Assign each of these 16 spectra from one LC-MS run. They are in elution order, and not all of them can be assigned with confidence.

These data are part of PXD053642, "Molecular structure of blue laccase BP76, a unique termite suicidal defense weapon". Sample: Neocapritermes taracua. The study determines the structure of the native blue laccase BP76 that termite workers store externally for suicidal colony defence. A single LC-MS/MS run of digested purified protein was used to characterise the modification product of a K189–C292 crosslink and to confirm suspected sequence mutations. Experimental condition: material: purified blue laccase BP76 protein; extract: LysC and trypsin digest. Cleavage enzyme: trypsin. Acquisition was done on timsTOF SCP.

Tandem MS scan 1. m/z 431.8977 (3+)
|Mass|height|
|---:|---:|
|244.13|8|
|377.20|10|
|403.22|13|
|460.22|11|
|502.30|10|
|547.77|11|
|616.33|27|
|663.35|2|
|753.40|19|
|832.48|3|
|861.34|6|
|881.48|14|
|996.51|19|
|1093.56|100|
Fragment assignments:
377.20  y6++
403.22  y3
502.30  y4
616.33  y5
753.40  y6
881.48  y7
996.51  y8
1093.56  y9
Suggested sequence: SIPDKHNVLDR
Certainty: 99%
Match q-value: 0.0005; Measured neutral mass: 1292.671 Da; Specificity: one end was not made by the enzyme; Order taken from the database: S1-I2, L9-R11

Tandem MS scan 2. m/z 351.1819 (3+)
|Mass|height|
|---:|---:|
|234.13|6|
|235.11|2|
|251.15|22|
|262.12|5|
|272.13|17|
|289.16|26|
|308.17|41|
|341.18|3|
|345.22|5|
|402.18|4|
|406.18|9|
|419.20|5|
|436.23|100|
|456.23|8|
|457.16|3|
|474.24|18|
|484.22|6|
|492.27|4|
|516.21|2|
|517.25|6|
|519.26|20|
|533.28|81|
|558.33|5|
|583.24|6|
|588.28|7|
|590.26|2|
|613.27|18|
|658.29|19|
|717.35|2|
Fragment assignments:
251.15  b2
272.13  y2-NH3
289.16  y2
308.17  b3
406.18  internal-HGPN
419.20  y3-NH3
436.23  y3
519.26  b5
533.28  y4
Suggested sequence: LHGPNPFNR
Certainty: 99%
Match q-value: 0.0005; Measured neutral mass: 1050.524 Da; Specificity: one end was not made by the enzyme; Order taken from the database: L1-H2, P4-N5, N8-R9

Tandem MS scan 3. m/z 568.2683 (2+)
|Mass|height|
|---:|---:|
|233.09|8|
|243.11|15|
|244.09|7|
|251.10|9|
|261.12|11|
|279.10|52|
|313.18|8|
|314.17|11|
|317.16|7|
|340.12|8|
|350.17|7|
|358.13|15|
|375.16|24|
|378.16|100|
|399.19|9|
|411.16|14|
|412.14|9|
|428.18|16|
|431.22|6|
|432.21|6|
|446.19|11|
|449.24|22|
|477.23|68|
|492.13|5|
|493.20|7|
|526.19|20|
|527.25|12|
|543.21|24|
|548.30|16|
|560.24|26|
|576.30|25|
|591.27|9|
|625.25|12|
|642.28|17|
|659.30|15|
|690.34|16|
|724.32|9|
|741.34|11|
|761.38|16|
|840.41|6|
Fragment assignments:
243.11  y2-H2O
244.09  y2-NH3
251.10  a2
261.12  y2
279.10  b2
313.18  internal-VVN
314.17  internal-DVV
350.17  a3
358.13  y3-NH3
375.16  y3
378.16  b3
399.19  internal-VNAN
428.18  y4-H2O
446.19  y4
449.24  a4
477.23  b4
543.21  y5-NH3
548.30  a5
560.24  y5
576.30  b5
642.28  y6-NH3
659.30  y6
690.34  b6
741.34  y7-NH3
761.38  b7
840.41  y8-NH3
Suggested sequence: YDVVVNANQN
Certainty: 99%
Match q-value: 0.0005; Measured neutral mass: 1134.522 Da; Specificity: one end was not made by the enzyme; Order taken from the database: Y1-D2, Q9-N10

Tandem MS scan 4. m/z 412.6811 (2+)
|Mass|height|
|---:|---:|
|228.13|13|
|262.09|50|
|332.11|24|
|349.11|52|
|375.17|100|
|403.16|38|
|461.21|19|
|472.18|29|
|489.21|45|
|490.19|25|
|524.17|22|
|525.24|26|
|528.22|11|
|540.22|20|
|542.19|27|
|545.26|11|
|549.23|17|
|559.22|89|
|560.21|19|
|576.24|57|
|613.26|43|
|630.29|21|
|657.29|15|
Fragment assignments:
228.13  b2
262.09  internal-M(ox)N
349.11  internal-M(ox)NS
375.17  b3
472.18  b4-NH3
489.21  b4
559.22  b5-NH3
576.24  b5
657.29  b6-H2O
Suggested sequence: NLM(ox)NSVM
Certainty: 90%
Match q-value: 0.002; Measured neutral mass: 823.348 Da; Specificity: one end was not made by the enzyme; Order taken from the database: N1-L2, V6-M7

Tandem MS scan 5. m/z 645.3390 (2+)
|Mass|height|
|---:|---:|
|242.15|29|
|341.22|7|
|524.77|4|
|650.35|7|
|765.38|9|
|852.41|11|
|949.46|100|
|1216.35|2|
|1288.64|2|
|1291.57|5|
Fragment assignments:
242.15  internal-IQ
341.22  b3
852.41  y9
949.46  y10
Suggested sequence: VIQPTSGMIGSLS
Certainty: 60%
Measured neutral mass: 1288.663 Da

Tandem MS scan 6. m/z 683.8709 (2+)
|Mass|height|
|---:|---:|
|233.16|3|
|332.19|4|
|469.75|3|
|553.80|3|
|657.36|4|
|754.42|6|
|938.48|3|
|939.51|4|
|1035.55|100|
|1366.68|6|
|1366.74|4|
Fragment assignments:
233.16  a2
332.19  b3
469.75  y9++
553.80  y11++
657.36  y6
754.42  y7
938.48  y9
1035.55  y10
1366.74  precursor
Suggested sequence: FIAPPSPPLSQGR
Certainty: 90%
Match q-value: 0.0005; Measured neutral mass: 1365.727 Da; Specificity: one end was not made by the enzyme; Order taken from the database: F1-I2, P5-S6, P8-R13

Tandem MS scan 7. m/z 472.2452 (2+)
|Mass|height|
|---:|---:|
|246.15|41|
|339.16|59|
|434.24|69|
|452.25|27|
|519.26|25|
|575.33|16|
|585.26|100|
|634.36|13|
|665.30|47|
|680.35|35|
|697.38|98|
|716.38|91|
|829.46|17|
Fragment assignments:
246.15  y2
434.24  b5-CH4SO
452.25  internal-PGPSI
585.26  b6
634.36  b7-CH4SO
680.35  b7-H2O
697.38  y7
Suggested sequence: M(ox)VPGPSIQV
Certainty: 60%
Measured neutral mass: 942.476 Da

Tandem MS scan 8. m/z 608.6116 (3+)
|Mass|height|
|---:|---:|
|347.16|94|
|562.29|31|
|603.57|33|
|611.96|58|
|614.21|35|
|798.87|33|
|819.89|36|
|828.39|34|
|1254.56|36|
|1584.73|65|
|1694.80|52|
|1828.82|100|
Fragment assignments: none
Suggested sequence: no confident match
Measured neutral mass: 1822.813 Da

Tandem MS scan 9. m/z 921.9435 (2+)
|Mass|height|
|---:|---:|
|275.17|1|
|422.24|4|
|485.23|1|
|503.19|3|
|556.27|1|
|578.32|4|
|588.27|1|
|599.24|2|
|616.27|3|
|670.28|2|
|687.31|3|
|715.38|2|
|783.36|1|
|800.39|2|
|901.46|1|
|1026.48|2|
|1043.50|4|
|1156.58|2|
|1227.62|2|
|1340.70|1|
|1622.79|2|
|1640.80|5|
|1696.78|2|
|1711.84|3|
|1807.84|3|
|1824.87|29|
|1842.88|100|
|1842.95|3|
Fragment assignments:
422.24  y3
1696.78  b14
1711.84  y14
Suggested sequence: MQIESLNEELAYM(ox)KK
Certainty: 35%
Alternative assignments: M(ox)QIESLNEELAYMKK, 10%
Measured neutral mass: 1841.872 Da

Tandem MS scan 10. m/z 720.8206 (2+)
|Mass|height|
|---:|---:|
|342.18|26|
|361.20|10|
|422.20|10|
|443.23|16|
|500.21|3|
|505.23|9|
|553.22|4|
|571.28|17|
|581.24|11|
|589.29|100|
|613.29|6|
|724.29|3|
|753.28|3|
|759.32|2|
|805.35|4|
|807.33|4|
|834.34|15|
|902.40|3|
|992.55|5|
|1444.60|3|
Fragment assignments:
361.20  y3
443.23  internal-PMLT
571.28  y5-H2O
581.24  b5
589.29  y5
753.28  b7
834.34  b8-H2O
Suggested sequence: GTQYMDGVPMLTQ
Certainty: 85%
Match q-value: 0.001; Measured neutral mass: 1439.627 Da; Specificity: one end was not made by the enzyme; Order taken from the database: G1-M5, D6-G7, P9-M10, L11-Q13

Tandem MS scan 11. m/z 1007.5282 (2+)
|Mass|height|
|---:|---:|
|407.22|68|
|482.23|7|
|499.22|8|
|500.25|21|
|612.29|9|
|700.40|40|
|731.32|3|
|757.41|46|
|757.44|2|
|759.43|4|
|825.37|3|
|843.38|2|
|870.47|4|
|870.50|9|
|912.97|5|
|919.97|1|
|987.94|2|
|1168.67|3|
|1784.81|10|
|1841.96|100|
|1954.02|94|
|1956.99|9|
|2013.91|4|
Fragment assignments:
407.22  y3
700.40  y6
757.41  y7
870.50  y8
1168.67  y11
Suggested sequence: RGPTM(ox)LSSGQLIGPPVPYK
Certainty: 80%
Measured neutral mass: 2013.042 Da

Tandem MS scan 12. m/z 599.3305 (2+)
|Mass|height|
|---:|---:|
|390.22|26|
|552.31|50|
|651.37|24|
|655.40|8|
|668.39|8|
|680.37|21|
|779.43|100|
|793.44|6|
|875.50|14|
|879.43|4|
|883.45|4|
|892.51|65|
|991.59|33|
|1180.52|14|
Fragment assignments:
552.31  b6
651.37  b7
779.43  b8
875.50  b9-NH3
892.51  b9
991.59  b10
Suggested sequence: VPLGANVQIVMG
Certainty: 85%
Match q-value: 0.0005; Measured neutral mass: 1196.646 Da; Specificity: one end was not made by the enzyme; Order taken from the database: V1-N6, M11-G12

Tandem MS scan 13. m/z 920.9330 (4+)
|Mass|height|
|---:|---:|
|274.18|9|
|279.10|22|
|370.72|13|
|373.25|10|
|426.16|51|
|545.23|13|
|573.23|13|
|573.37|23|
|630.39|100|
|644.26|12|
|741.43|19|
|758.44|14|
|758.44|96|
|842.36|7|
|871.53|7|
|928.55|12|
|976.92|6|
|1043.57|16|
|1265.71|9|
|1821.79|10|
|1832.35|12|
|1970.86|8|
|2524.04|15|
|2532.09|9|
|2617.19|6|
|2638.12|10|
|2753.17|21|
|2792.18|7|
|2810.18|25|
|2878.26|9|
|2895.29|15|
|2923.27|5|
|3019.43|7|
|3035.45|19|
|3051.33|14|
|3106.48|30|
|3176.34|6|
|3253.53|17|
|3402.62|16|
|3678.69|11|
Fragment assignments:
274.18  y2
279.10  b2
370.72  y7-H2O++
373.25  y3
426.16  b3
545.23  a4
573.23  b4
573.37  y5
630.39  y6
644.26  b5
758.44  y7
842.36  b21+++
871.53  y8
928.55  y9
1043.57  y10
2638.12  b22
2753.17  b23
2792.18  b24-H2O
2810.18  b24
2895.29  a25
2923.27  b25
3019.43  y27-H2O
3051.33  b26
3402.62  y30
Suggested sequence: YDFFANNEGTLYWHSHDGLQ(deam)KLDGIQGSIVVR
Certainty: 30%
Alternative assignments: YDFFANN(deam)EGTLYWHSHDGLQKLDGIQGSIVVR, 25%; YDFFAN(deam)NEGTLYWHSHDGLQKLDGIQGSIVVR, 20%; YDFFANNEGTLYWHSHDGLQKLDGIQGSIVVR as its M+1 isotope, 10%
Measured neutral mass: 3679.703 Da

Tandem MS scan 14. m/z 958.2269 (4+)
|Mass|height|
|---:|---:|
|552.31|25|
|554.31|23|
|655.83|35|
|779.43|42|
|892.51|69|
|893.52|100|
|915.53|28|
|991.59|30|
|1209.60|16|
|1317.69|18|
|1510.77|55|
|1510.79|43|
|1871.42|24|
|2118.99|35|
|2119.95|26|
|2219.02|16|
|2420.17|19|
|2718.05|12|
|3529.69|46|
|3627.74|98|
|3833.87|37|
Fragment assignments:
552.31  b6
779.43  b8
892.51  b9
991.59  b10
1510.79  b15
3627.74  b33
Suggested sequence: VPLGANVQIVM(ox)GDVTPASDLHHPFHLHGYDFFVIA
Certainty: 60%
Measured neutral mass: 3828.878 Da

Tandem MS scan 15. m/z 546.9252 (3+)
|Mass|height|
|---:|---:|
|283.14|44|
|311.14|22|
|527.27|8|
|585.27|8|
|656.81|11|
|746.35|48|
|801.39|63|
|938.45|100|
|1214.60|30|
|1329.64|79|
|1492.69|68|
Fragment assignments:
283.14  a2
311.14  b2
746.35  y12++
801.39  y7
938.45  y8
1214.60  y10
Suggested sequence: FYNYLHGPNPFNR
Certainty: 90%
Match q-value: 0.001; Measured neutral mass: 1637.754 Da; Specificity: one end was not made by the enzyme; Order taken from the database: Y4-L5, G7-R13

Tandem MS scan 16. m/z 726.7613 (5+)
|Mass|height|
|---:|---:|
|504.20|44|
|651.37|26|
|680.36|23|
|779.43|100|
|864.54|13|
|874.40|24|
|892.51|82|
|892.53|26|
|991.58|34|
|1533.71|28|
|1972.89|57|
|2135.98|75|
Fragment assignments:
651.37  b7
779.43  b8
892.51  b9
991.58  b10
2135.98  y18
Suggested sequence: VPLGANVQIVMGDVTPASDLHHPFHLHGYDFFV
Certainty: 60%
Measured neutral mass: 3628.770 Da